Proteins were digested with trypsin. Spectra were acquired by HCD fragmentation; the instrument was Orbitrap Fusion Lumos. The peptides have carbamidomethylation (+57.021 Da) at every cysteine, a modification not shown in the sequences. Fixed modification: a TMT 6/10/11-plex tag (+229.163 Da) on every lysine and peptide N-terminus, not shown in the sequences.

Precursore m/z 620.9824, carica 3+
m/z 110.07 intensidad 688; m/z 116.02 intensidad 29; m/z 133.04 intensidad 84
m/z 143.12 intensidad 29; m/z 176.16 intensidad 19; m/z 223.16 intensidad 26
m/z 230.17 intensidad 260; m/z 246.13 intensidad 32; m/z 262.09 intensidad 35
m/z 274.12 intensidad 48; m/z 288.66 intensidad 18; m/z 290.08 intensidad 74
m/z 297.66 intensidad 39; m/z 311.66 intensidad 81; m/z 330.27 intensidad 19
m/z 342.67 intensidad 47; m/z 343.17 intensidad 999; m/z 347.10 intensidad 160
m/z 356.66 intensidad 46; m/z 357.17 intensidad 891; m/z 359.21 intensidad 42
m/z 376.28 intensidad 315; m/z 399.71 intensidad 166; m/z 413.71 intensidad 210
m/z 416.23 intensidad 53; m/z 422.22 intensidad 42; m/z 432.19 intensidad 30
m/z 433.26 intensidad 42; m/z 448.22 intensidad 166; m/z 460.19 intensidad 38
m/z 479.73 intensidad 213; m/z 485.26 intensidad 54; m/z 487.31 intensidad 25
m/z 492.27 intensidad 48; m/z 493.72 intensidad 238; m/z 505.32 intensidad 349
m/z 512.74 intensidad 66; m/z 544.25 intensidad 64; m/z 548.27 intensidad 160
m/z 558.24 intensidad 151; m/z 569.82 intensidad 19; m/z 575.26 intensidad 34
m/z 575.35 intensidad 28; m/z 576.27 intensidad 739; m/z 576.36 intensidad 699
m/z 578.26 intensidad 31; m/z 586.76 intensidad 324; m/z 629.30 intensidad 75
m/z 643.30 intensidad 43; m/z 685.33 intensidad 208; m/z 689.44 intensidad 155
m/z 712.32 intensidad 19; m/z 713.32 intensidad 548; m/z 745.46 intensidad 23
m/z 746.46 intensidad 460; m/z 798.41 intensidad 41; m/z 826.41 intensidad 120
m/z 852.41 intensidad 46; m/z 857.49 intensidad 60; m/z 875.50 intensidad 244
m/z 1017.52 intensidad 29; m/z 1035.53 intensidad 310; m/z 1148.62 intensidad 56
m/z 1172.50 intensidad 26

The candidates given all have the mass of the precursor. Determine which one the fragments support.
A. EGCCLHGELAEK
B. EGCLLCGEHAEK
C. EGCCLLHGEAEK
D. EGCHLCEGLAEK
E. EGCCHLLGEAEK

D.

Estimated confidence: 99%
Peak labels:
110.07	imm. H
133.04	imm. C(cam)
230.17	intact tag
246.13	int LC-CO
262.09	int CE-CO
274.12	int LC
290.08	int CE
347.10	int CEG
357.17	b4++
359.21	b1
376.28	y1
413.71	b5++
416.23	b2
460.19	int LCEG
487.31	y2-H2O
493.72	b6++
505.32	y2
548.27	a3
558.24	b7++
576.27	b3
576.36	y3
586.76	b8++
643.30	b9++
685.33	a4
689.44	y4
713.32	b4
746.46	y5
798.41	a5
826.41	b5
857.49	y6-H2O
875.50	y6
1017.52	y7-H2O
1035.53	y7
1148.62	y8
1172.50	b8